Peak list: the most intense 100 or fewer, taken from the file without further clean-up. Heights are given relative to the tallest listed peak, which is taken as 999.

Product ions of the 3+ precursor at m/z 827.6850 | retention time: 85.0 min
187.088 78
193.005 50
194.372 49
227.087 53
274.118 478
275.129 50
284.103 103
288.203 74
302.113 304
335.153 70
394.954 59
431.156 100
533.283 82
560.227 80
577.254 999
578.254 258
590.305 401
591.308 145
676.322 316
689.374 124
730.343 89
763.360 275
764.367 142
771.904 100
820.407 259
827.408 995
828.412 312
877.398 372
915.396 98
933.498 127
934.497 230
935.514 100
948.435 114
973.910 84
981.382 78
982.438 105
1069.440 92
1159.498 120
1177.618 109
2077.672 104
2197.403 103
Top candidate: DWESPYSHDLDTSANSVGNAC[Carbamidomethyl]R (0.90)
Mass error: +1.3 ppm
Share of listed intensity explained: 47%
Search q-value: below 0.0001
Stretches of unproven order: D1-W2, P5-S13, G18-A20, C21-R22
Labelled peaks: 335.15 is y2, 577.25 is y5, 676.32 is y6, 763.36 is y7, 877.40 is y8, 948.44 is y9, 982.44 is y18^2, 302.11 is b2, 431.16 is b3, 560.23 is y5-NH3, 284.10 is b2-H2O, 274.12 is a2, 578.25 is y5 isotope, 764.37 is y7 isotope

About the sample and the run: In terms of species, the sample is from Mus musculus. Sample conditions: strain: LLCsr; tumor type: lung cancer; extract: membrane-enriched fraction. Proteins were proteolysed with trypsin. Instrument: Q Exactive (fragmentation by HCD).